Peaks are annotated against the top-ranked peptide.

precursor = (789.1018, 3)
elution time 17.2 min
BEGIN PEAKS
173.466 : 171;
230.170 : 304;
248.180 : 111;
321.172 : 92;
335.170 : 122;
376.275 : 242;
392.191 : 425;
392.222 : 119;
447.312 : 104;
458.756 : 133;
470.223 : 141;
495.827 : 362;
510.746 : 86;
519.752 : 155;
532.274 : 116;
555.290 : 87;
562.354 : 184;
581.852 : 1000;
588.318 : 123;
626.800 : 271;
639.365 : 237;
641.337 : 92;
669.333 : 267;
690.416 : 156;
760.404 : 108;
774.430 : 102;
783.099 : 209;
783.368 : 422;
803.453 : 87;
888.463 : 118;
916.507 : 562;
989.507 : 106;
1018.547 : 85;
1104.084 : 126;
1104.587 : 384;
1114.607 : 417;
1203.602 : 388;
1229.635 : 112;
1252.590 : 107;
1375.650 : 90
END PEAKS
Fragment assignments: 230.170: intact tag; 376.275: y1; 447.312: y2; 495.827: y4++; 581.852: y6++; 588.318: b3; 639.365: y7++; 760.404: b5; 783.099: precursor-H2O+++; 803.453: y11++; 888.463: b7; 989.507: b8; 1203.602: b10; 1375.650: b12
Candidates, best first:
* (+229.16)-TQETAGATVN(+0.98)GDK(+229.16)WAK(+229.16), 0.98
Mods: a TMT 6/10/11-plex tag on the N-terminus, deamidation on N10, a TMT 6/10/11-plex tag on K13 and a TMT 6/10/11-plex tag on K16
Elemental formula: C95[13C]12H172N23[15N]3O33
Calculated monoisotopic mass: 2364.2894 Da
Share of listed intensity explained: 41%
Backbone bonds with an ion: 9 of 15
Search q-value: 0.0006
Source protein: HTH La-type RNA-binding domain-containing protein (CTHT_0009940, G0S0G5)
Position in protein: 220-235

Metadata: The sample derives from Thermochaetoides thermophila. Conditions of this sample: strain: CGMCC 3.17990; material: mycelium; medium: CCM medium; time: 3 days growth; temperature: 30, 50 and 55 °C mixed in one TMT set; fraction: 16. Protease for the digest: trypsin. Run on Q Exactive Plus, fragmented with HCD.